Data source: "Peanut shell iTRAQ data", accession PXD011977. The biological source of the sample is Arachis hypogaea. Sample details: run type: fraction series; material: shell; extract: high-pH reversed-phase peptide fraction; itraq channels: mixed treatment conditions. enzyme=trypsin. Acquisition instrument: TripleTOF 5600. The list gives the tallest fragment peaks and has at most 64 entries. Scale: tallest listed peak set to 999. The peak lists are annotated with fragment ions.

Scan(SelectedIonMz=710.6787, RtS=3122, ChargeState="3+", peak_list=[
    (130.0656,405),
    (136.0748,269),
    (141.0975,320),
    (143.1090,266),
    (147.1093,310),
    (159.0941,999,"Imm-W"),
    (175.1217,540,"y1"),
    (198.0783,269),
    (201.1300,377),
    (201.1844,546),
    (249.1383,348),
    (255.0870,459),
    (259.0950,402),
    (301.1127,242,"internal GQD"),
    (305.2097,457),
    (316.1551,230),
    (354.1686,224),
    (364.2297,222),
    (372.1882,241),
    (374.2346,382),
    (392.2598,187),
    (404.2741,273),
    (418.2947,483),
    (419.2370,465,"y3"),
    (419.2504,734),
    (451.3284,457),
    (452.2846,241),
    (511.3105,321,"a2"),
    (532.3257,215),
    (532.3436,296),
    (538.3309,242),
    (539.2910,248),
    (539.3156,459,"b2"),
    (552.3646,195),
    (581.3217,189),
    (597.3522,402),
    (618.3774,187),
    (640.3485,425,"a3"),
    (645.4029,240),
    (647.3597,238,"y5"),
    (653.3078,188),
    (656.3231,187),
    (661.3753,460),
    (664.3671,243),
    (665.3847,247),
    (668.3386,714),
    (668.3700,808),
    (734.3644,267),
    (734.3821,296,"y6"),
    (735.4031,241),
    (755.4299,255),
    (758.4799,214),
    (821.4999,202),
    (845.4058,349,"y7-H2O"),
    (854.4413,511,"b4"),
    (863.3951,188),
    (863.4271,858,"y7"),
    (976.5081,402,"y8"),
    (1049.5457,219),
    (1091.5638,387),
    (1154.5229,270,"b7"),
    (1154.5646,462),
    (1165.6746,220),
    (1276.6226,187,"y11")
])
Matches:
  (itraq8)-SFEWGQDIESLDMLR (0.99)
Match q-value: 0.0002 | Protein match: Stress-response A/B barrel domain-containing protein (Ahy_A08g039458, A0A444Y7G3) | Order not shown by the fragments: S1-F2, E3-W4, G5-D7, L11-D12, M13-L14